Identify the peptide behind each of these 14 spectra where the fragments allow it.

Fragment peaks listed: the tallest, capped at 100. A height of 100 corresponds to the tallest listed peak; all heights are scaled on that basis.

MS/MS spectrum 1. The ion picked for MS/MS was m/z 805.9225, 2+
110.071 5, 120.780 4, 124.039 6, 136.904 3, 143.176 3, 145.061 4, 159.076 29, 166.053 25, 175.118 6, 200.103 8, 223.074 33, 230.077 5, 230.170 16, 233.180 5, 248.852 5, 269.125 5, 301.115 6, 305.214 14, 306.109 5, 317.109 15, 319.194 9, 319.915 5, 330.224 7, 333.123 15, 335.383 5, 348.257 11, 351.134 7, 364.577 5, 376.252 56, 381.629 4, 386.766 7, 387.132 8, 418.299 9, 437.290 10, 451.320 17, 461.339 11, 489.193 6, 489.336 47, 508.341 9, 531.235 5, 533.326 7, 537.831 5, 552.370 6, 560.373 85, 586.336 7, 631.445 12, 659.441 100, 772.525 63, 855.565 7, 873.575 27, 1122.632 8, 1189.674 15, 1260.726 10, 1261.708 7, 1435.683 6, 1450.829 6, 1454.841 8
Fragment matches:
ion	m/z
y1+	166.053
y2+	223.074
y3+	351.134
b1+	376.252
b2+	489.336
b3+	560.373
b4+	659.441
b5+	772.525
b6+	873.575
b10+	1189.674
y2-CH4SO+	159.076
y3-H2O+	333.123
b6-H2O+	855.565
a1+	348.257
a2+	461.339
a4+	631.445
internal SG	145.061
internal AQ	200.103
internal GGD	230.077
internal GGDA	301.115
internal SGGD	317.109
intact tag	305.214
Candidate peptides: {"[+304.2071]-AIAVLTSGGDAQGM[+15.9949]": 0.99}

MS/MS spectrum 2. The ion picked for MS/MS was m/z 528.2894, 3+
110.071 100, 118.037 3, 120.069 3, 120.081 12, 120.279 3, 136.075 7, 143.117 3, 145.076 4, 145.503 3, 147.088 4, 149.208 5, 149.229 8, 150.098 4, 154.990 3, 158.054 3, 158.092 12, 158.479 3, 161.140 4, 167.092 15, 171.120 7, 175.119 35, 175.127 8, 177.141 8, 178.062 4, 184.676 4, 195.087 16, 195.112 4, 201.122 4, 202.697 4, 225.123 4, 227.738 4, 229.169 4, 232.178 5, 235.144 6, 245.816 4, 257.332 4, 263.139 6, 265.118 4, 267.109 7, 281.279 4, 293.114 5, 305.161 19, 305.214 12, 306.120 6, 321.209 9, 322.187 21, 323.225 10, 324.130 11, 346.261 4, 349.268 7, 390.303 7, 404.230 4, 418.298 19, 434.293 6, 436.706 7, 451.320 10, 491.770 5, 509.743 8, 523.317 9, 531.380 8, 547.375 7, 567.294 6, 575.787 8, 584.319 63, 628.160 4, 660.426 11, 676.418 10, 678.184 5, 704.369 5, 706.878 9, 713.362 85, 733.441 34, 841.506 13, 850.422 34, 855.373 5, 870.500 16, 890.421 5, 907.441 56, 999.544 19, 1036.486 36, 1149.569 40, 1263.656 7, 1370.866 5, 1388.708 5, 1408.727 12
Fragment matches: no assignments
Candidate peptides: not identified

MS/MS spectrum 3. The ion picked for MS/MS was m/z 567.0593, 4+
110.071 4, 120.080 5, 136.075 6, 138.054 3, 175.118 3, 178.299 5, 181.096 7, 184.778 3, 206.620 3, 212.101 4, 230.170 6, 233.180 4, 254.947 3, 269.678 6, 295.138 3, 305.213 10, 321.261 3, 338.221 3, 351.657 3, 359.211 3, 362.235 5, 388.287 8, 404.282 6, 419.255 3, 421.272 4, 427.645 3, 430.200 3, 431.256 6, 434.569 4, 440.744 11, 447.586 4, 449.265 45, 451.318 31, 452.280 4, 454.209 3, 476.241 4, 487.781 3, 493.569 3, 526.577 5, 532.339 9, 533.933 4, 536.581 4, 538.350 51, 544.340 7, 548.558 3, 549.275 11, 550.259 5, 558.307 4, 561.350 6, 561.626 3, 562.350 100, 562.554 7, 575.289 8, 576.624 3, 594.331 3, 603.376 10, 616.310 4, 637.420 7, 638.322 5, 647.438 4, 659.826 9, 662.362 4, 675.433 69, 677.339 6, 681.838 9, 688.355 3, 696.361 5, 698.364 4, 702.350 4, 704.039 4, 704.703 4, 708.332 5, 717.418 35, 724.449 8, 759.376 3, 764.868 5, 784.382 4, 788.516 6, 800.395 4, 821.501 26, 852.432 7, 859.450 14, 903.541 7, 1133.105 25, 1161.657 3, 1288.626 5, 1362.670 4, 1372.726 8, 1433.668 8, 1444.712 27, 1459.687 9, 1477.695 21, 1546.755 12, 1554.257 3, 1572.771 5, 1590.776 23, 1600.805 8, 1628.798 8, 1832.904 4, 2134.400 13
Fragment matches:
ion	m/z
y1+	451.318
y2+	538.350
y2++	269.678
y3+	637.420
y4+	724.449
y5+	821.501
y9++	638.322
y10+	1362.670
y10++	681.838
y11+	1477.695
y12+	1590.776
y13++	852.432
b1+	362.235
b2+	449.265
b3+	562.350
b4+	675.433
b5+	788.516
b6+	903.541
b11+	1444.712
b13+	1628.798
y11-H2O+	1459.687
y12-H2O+	1572.771
b2-H2O+	431.256
b3-H2O+	544.340
a2+	421.272
a4+	647.438
a13+	1600.805
parent-H2O++++	562.554
parent++	1133.105
intact tag	305.213
Candidate peptides: {"[+304.2071]-GSLLIDSSTIDPSVSK[+304.2071], carrying a calcium ion in place of two protons (+37.947 Da) at an undetermined site": 0.90}

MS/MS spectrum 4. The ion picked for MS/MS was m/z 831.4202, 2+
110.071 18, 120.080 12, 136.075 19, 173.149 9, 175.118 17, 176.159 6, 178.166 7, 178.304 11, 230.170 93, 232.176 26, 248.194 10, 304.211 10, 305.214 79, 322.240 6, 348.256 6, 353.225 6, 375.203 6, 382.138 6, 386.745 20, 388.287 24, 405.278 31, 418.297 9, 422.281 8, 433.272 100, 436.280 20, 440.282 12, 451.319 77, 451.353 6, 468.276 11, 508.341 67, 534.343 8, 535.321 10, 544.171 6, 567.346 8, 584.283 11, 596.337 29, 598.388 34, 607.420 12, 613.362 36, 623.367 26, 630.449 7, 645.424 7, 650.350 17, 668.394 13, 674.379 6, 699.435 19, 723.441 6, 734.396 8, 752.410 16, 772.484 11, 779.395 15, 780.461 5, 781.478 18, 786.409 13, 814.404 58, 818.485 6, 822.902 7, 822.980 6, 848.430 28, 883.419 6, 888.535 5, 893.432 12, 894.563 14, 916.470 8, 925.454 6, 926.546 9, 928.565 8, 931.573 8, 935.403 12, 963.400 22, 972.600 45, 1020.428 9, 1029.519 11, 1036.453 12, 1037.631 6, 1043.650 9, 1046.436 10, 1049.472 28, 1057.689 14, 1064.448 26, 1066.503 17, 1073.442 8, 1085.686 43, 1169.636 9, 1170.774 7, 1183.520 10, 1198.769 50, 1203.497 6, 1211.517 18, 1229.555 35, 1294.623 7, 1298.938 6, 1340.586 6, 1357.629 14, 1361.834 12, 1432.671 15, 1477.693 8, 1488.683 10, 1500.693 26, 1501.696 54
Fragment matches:
ion	m/z
y1+	451.319
y2+	598.388
y3+	699.435
y4+	848.430
y5+	1066.503
y6+	1229.555
b1+	433.272
b2+	596.337
b3+	814.404
b4+	963.400
b5+	1064.448
b6+	1211.517
y5-NH3+	1049.472
b5-H2O+	1046.436
a1+	405.278
a3+	786.409
a4+	935.403
a5+	1036.453
a6+	1183.520
parent-NH3++	822.902
immonium F	120.080
immonium Y	136.075
intact tag	305.214
Candidate peptides: {"[+304.2071]-QYW[+31.9898]C[+45.9877]TFK[+304.2071]": 0.40}

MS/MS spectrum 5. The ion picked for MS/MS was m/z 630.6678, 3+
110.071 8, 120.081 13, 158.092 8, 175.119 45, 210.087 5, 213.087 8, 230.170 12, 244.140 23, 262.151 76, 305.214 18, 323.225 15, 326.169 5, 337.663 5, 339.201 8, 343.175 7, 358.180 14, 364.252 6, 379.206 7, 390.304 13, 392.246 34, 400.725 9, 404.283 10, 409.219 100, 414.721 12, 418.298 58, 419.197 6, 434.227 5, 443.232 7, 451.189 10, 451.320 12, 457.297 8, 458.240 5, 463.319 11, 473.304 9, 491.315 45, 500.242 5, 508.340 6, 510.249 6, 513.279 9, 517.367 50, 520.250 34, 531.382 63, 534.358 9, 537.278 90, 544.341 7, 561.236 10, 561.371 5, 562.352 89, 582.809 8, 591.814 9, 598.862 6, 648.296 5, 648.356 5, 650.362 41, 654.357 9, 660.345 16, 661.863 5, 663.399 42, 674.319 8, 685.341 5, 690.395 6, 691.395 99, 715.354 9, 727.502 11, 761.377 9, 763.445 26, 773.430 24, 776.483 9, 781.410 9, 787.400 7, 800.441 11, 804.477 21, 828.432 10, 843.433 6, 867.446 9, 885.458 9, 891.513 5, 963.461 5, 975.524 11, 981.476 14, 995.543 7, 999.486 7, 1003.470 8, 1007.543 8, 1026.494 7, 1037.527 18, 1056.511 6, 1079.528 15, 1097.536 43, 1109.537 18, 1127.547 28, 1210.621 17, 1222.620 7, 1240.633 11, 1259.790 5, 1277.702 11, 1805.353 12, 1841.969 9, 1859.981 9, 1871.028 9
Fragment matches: no assignments
Candidate peptides: not identified

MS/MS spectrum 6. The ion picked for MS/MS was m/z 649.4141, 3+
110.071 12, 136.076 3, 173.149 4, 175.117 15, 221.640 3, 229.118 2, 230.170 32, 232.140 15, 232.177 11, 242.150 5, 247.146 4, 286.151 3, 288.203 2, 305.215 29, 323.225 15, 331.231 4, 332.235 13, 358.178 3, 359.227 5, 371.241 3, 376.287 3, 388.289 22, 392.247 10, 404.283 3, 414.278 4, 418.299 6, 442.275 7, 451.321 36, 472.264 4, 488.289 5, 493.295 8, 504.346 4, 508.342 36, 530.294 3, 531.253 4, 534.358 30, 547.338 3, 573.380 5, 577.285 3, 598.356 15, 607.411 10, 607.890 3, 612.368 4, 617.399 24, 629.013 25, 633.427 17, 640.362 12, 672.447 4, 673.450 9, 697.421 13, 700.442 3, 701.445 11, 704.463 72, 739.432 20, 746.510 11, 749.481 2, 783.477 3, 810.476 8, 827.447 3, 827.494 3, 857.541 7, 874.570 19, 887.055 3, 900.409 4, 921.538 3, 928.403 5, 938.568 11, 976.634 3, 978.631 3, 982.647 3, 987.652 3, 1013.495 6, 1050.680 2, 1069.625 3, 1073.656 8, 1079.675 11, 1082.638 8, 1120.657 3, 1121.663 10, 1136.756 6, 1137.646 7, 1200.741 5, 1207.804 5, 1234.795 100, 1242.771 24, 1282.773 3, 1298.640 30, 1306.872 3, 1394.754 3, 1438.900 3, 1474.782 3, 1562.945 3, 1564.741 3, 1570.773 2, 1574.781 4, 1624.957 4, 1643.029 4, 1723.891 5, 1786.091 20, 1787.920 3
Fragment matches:
ion	m/z
y1+	451.321
y2+	508.342
y3+	607.411
y4+	704.463
y5+	1136.756
y6+	1207.804
y7+	1306.872
b1+	392.247
b2+	493.295
b3+	640.362
b4+	739.432
b5+	810.476
b6+	1242.771
b8+	1438.900
a3+	612.368
intact tag	305.215
Candidate peptides: {"[+304.2071]-STFVAK[+304.2071]PVGK[+304.2071]": 0.99}

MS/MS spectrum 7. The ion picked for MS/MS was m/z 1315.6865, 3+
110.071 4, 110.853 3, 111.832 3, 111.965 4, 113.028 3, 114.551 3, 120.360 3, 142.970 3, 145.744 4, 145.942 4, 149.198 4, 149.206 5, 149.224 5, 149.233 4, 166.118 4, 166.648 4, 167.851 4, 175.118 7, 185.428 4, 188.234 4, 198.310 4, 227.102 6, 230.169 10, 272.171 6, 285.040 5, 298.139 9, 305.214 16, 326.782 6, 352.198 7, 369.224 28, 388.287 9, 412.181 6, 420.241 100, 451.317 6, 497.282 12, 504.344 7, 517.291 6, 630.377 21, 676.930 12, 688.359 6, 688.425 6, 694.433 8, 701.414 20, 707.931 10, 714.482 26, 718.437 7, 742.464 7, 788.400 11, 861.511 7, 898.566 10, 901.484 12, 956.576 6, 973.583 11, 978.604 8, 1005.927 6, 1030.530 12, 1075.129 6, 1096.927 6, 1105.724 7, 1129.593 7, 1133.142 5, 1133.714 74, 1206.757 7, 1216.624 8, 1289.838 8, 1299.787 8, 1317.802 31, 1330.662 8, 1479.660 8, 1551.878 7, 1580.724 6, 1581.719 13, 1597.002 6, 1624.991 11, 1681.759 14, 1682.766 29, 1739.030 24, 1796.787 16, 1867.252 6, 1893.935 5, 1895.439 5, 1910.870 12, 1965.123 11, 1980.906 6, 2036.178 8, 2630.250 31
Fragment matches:
ion	m/z
y1+	175.118
y2+	272.171
y3+	369.224
y4+	497.282
y6+	788.400
y7+	901.484
y8+	1030.530
y9+	1129.593
y10+	1216.624
y11+	1330.662
y12+	1479.660
y13+	1580.724
y14+	1681.759
y15+	1796.787
y17+	1980.906
b1+	420.241
b2+	517.291
b3+	630.377
b4+	701.414
b5+	1133.714
b7+	1317.802
b8++	707.931
b10+	1624.991
b11+	1739.030
b13+	1965.123
b14+	2036.178
b15++	1075.129
y3-NH3+	352.198
b7-H2O+	1299.787
b11-NH3++	861.511
a5+	1105.724
a10+	1597.002
internal PE	227.102
internal PEA	298.139
internal NPEA	412.181
internal AK[+304.2071]	504.344
internal AK[+304.2071]PS	688.425
internal PIAK[+304.2071]	714.482
internal PIAK[+304.2071]PS	898.566
intact tag	305.214
Candidate peptides: {"[+304.2071]-DPIAK[+304.2071]PSPPINPEAIDTTC[+45.9877]NSVELTW[+3.9949]QPPR": 0.40}

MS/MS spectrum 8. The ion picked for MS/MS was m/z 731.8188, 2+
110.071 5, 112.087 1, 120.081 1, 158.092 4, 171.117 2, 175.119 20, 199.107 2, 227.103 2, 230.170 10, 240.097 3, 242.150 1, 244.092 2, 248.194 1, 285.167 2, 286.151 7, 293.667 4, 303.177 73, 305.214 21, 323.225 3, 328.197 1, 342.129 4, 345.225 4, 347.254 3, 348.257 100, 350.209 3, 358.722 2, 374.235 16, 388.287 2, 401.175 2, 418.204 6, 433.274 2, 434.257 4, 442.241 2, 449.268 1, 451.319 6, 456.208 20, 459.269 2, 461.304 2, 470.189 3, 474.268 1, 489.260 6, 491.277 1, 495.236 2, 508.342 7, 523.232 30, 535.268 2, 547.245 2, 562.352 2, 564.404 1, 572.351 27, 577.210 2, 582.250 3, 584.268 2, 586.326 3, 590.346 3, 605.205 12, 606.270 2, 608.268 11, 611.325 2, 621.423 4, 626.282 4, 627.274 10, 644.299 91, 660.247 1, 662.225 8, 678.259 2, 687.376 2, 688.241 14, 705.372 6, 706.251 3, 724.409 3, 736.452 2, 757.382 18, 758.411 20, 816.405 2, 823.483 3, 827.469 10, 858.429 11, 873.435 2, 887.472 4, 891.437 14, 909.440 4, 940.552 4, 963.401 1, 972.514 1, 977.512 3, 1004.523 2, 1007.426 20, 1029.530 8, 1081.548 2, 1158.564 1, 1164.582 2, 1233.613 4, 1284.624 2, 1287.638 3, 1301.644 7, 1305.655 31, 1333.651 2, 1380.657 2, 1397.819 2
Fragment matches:
ion	m/z
y1+	175.119
y2+	303.177
y3+	418.204
y4+	547.245
y5+	644.299
y6+	757.382
y7+	858.429
y8+	1007.426
b1+	456.208
b2+	605.205
b3+	706.251
y1-NH3+	158.092
y2-H2O+	285.167
y2-NH3+	286.151
y3-NH3+	401.175
y5-H2O+	626.282
y5-NH3+	627.274
b3-H2O+	688.241
a2+	577.210
a3+	678.259
internal PED	342.129
internal PEDQ	470.189
immonium R-NH3	112.087
intact tag	305.214
Candidate peptides: {"[+304.2071]-C[+47.9847]C[+45.9877]TLPEDQR": 0.40}

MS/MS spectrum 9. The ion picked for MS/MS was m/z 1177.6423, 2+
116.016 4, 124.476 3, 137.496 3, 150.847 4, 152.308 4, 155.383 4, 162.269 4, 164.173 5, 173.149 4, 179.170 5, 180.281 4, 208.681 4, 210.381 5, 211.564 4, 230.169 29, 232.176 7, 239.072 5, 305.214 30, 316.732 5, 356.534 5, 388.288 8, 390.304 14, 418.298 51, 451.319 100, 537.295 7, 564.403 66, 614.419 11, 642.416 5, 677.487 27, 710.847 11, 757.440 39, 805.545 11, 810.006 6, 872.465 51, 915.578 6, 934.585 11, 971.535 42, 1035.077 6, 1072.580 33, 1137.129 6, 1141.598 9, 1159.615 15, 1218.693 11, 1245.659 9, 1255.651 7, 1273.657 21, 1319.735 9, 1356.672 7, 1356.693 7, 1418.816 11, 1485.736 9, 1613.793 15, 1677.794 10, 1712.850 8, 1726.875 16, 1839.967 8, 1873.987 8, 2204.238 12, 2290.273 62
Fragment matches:
ion	m/z
y1+	451.319
y2+	564.403
y3+	677.487
y4+	805.545
y5+	934.585
b1+	418.298
b3+	642.416
b4+	757.440
b5+	872.465
b6+	971.535
b7+	1072.580
b8+	1159.615
b9+	1273.657
b12+	1677.794
y8-CH4SO+	1218.693
y10-CH4SO+	1418.816
b8-H2O+	1141.598
b9-H2O+	1255.651
b10-CH4SO+	1356.693
b11-CH4SO+	1485.736
b12-CH4SO+	1613.793
b13-CH4SO+	1726.875
b14-CH4SO+	1839.967
a1+	390.304
a3+	614.419
a9+	1245.659
intact tag	305.214
Candidate peptides: {"[+304.2071]-LE[-18.0106]LDDVTSNM[+15.9949]EQIIK[+304.2071]": 0.85}

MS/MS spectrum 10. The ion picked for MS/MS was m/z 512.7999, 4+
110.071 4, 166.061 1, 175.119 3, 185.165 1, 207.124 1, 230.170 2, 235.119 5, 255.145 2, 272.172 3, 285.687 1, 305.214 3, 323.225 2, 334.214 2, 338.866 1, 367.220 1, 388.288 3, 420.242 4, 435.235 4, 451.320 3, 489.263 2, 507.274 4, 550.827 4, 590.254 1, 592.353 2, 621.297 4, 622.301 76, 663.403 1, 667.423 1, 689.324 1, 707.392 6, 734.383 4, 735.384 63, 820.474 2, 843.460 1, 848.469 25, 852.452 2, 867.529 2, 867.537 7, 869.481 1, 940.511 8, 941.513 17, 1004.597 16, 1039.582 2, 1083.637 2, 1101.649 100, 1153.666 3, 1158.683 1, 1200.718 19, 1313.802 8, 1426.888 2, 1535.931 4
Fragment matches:
ion	m/z
y1+	175.119
y2+	272.172
y3+	435.235
y4+	867.537
y5+	1004.597
y6+	1101.649
y7+	1200.718
y8+	1313.802
y9+	1426.888
b1+	420.242
b2+	507.274
b3+	622.301
b4+	735.384
b5+	848.469
y2-NH3+	255.145
y7-NH3++	592.353
b2-H2O+	489.263
a4+	707.392
a5+	820.474
internal PH-CO	207.124
internal PH	235.119
internal PHK[+304.2071]	667.423
immonium H	110.071
intact tag	305.214
Candidate peptides: {"[+304.2071]-N[+0.9840]SDIIVPHK[+304.2071]YPR": 0.99}

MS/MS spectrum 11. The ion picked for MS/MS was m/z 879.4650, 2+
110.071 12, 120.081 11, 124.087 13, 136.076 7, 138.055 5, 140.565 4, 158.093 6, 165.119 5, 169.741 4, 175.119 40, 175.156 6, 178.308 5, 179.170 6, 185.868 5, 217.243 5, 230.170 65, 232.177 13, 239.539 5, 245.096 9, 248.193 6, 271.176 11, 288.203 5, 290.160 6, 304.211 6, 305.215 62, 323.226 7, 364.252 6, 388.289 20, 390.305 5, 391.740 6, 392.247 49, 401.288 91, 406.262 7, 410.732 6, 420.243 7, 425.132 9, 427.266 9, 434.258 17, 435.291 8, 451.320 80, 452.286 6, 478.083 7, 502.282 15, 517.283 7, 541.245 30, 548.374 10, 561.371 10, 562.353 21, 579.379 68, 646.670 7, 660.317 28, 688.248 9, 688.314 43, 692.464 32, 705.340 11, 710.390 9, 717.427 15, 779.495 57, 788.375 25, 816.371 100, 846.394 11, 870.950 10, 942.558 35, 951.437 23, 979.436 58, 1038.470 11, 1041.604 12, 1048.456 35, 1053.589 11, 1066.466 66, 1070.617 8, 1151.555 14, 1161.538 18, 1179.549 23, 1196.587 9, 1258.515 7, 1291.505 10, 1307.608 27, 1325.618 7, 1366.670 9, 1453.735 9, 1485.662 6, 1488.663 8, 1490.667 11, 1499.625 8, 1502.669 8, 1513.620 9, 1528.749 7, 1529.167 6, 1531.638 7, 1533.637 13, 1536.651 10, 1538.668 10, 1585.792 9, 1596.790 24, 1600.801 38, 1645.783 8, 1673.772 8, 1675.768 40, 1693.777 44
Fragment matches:
ion	m/z
y1+	451.320
y2+	579.379
y3+	692.464
y4+	779.495
y5+	942.558
y6+	1070.617
b1+	392.247
b2+	541.245
b3+	688.314
b4+	816.371
b5+	979.436
b6+	1066.466
b7+	1179.549
b8+	1307.608
y2-H2O+	561.371
y2-NH3+	562.353
y6-NH3+	1053.589
b6-H2O+	1048.456
b7-H2O+	1161.538
a1+	364.252
a3+	660.317
a4+	788.375
a5+	951.437
a6+	1038.470
a7+	1151.555
parent-NH3++	870.950
internal C[+45.9877]FQ	425.132
immonium F	120.081
immonium Y	136.076
intact tag	305.215
Candidate peptides: {"[+304.2071]-SC[+45.9877]FQYSIQK[+304.2071]": 0.90}

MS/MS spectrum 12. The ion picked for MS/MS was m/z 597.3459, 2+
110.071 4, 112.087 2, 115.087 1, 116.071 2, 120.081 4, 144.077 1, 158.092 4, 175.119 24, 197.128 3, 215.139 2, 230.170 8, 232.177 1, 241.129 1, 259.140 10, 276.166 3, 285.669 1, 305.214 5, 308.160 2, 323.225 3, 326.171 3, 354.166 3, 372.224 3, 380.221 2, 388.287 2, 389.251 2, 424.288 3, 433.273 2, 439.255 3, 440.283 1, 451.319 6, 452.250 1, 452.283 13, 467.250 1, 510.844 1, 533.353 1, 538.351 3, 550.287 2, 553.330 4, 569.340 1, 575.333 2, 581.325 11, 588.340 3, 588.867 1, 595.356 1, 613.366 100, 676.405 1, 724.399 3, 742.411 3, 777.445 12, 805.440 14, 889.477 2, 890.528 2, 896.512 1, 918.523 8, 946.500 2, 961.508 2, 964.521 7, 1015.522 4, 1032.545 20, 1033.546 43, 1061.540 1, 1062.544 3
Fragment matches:
ion	m/z
y1+	175.119
y2+	276.166
y3+	389.251
y5+	613.366
y6+	742.411
b1+	452.283
b2+	581.325
b4+	805.440
b5+	918.523
y1-NH3+	158.092
y2-NH3+	259.140
y3-NH3+	372.224
y5-H2O+	595.356
y6-H2O+	724.399
a1+	424.288
a2+	553.330
a4+	777.445
a5+	890.528
parent-H2O++	588.340
internal LT-H2O	197.128
internal LT	215.139
internal EE[-18.0106]I	354.166
internal E[-18.0106]ILT	439.255
internal EE[-18.0106]IL	467.250
immonium R-NH3	112.087
immonium F	120.081
intact tag	305.214
Candidate peptides: {"[+304.2071]-FEE[-18.0106]ILTR": 0.90}

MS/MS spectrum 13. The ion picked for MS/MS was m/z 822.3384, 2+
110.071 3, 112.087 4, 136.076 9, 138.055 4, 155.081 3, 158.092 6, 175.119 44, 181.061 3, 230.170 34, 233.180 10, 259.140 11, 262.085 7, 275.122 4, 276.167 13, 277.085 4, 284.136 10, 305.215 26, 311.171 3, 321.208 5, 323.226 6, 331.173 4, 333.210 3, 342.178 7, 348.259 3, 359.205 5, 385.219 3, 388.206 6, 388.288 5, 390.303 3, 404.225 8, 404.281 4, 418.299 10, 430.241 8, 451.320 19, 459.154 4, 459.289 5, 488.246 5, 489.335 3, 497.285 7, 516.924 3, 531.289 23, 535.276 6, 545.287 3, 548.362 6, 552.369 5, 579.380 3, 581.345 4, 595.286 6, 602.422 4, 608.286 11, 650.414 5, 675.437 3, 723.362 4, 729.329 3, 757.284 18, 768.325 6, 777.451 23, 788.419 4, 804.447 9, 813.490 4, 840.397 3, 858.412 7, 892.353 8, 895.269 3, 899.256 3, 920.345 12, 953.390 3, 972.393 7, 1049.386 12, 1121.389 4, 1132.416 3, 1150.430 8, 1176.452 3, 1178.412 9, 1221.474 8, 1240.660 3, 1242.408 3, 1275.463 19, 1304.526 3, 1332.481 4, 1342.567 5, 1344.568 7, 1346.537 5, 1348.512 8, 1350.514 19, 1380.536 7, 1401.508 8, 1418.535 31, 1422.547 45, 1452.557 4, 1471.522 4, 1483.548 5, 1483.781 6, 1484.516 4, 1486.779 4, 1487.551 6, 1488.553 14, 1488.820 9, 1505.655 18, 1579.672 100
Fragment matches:
ion	m/z
y1+	175.119
y2+	276.167
y5+	595.286
y10+	1242.408
b2+	459.289
b3+	608.286
b4+	757.284
b5+	920.345
b6+	1049.386
b7+	1150.430
b8+	1221.474
y1-NH3+	158.092
y2-NH3+	259.140
y3-CH4SO+	359.205
y4-CH4SO+	430.241
y5-CH4SO+	531.289
y8-CH4SO+	972.393
y9-CH4SO+	1121.389
y10-CH4SO+	1178.412
b7-H2O+	1132.416
a5+	892.353
immonium R-NH3	112.087
immonium Y	136.076
intact tag	305.215
Candidate peptides: {"[+304.2071]-PGC[+45.9877]C[+45.9877]YETAM[+15.9949]TR": 0.90}

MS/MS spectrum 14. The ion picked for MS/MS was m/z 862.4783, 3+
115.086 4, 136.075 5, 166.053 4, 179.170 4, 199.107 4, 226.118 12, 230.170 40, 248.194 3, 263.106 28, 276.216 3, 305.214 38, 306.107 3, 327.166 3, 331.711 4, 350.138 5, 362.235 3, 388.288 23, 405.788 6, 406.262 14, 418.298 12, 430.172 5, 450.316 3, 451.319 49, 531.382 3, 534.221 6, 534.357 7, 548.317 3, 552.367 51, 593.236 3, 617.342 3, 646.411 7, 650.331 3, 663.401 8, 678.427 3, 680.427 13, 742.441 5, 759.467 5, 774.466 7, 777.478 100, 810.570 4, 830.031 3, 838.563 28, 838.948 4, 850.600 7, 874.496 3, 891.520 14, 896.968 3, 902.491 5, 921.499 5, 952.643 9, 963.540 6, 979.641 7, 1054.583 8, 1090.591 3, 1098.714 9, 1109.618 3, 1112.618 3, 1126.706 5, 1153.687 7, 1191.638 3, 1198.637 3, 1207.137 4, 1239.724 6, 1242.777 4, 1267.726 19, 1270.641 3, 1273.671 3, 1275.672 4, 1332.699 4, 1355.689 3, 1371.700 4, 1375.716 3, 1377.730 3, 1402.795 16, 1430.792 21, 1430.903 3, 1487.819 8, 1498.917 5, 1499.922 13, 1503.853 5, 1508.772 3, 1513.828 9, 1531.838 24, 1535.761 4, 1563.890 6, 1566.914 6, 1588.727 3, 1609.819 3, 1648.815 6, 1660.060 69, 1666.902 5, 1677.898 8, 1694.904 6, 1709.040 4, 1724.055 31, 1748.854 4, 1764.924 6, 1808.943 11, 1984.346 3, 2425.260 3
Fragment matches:
ion	m/z
y1+	451.319
y2+	552.367
y3+	680.427
y4+	777.478
y5+	891.520
y6+	1054.583
y12++	1090.591
b1+	406.262
b2+	838.563
b4+	1153.687
b5+	1267.726
b6+	1430.792
b7+	1531.838
b8+	1694.904
b9+	1808.943
y2-H2O+	534.357
y3-NH3+	663.401
y3-H2O++	331.711
y4-H2O+	759.467
y5-NH3+	874.496
b7-H2O+	1513.828
b8-H2O++	838.948
a2+	810.570
a6+	1402.795
a8+	1666.902
internal PQ	226.118
internal PQT	327.166
internal PW[+31.9898]N	430.172
internal PW[+31.9898]NY	593.236
immonium Y	136.075
intact tag	305.214
Candidate peptides: {"[+304.2071]-TK[+304.2071]PW[+31.9898]NYTYNPQTK[+304.2071]": 0.90}

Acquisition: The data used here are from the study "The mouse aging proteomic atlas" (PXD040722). The specimen is from Mus musculus. The digestion used trypsin. The instrument used was Orbitrap Fusion Lumos.